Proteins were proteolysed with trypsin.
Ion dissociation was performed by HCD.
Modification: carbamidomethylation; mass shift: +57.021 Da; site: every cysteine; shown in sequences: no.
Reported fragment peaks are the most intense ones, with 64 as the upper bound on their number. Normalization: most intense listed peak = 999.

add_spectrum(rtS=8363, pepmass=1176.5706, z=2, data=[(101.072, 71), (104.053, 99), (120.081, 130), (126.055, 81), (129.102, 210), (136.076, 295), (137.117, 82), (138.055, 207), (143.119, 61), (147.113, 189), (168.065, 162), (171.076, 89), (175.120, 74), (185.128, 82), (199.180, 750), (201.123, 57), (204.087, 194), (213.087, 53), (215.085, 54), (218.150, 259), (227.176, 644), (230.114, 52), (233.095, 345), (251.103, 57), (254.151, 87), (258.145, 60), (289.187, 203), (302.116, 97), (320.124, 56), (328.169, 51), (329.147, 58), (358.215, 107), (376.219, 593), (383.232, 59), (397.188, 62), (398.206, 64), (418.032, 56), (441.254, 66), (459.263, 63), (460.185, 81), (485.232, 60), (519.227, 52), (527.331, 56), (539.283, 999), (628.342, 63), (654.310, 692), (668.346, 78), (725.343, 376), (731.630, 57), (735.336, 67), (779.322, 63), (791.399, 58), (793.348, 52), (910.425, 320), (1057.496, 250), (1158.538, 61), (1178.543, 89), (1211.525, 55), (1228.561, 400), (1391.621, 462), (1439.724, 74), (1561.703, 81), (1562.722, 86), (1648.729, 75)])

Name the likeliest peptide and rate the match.
IIMTSSASGIYGNFGQAN[Deamidated]YSAAK
Estimated probability: 0.99

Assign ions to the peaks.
{"101.072": "imm(Q)", "104.053": "imm(M)", "120.081": "imm(F)", "129.102": "y1-H2O", "136.076": "imm(Y)", "147.113": "y1", "199.180": "a2", "201.123": "y2-NH3", "215.085": "int. MT-H2O", "218.150": "y2", "227.176": "b2", "230.114": "int. SAA", "233.095": "int. MT", "251.103": "int. YS", "258.145": "int. SGI", "289.187": "y3", "358.215": "b3", "376.219": "y4", "441.254": "b4-H2O", "459.263": "b4", "539.283": "y5", "654.310": "y6", "725.343": "y7", "791.399": "b8", "910.425": "y9", "1057.496": "y10", "1211.525": "y12-NH3", "1228.561": "y12", "1391.621": "y13"}

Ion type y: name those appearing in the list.
y1, y2, y3, y4, y5, y6, y7, y9, y10, y12 and y13.

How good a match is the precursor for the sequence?
With a calculated m/z of 1176.5625, the error comes to +6.9 ppm.

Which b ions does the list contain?
b2, b3, b4 and b8.

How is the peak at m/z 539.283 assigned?
The peak at m/z 539.283 comes from y5, that is, the last 5 residues (YSAAK), charge 1+.